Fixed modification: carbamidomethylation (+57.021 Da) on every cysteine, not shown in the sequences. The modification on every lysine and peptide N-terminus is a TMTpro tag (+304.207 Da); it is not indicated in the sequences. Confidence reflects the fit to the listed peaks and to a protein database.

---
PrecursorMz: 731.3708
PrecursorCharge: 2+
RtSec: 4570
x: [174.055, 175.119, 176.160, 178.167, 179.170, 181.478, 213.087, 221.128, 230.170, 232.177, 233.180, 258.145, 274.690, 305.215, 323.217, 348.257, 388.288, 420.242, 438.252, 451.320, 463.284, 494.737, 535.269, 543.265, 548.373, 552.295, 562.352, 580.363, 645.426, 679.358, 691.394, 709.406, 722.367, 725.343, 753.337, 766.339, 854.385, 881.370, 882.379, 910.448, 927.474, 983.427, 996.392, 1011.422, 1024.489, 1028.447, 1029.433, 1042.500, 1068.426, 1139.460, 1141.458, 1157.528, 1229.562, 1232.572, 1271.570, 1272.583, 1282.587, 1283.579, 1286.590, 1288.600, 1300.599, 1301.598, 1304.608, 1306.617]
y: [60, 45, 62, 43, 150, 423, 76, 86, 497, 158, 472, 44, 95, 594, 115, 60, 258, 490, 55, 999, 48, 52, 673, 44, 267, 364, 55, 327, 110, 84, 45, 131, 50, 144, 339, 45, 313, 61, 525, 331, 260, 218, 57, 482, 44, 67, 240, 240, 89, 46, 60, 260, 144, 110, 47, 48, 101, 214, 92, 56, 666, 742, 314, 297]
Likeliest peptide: DDMSEEK
Confidence: 0.50
Alternative assignments: DMDSEEK 0.25
Observed mass: 1460.727 Da
Peak annotations for the first candidate: 451.320 = y1; 580.363 = y2; 709.406 = y3; 927.474 = y5; 1042.500 = y6; 420.242 = b1; 535.269 = b2; 753.337 = b4; 882.379 = b5; 1011.422 = b6; 562.352 = y2-H2O; 691.394 = y3-H2O; 910.448 = y5-NH3; 1024.489 = y6-H2O; 725.343 = a4; 854.385 = a5; 983.427 = a6; 722.367 = precursor-H2O²⁺; 305.215 = whole tag

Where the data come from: The study's record names Homo sapiens and Mus musculus. Conditions of this sample: run type: fraction series; material: hippocampus; tmt channels: wild type and Crbn knockout mice (4 each); fraction: 4. Digestion: trypsin. Acquisition details: instrument Orbitrap Eclipse, fragmentation HCD.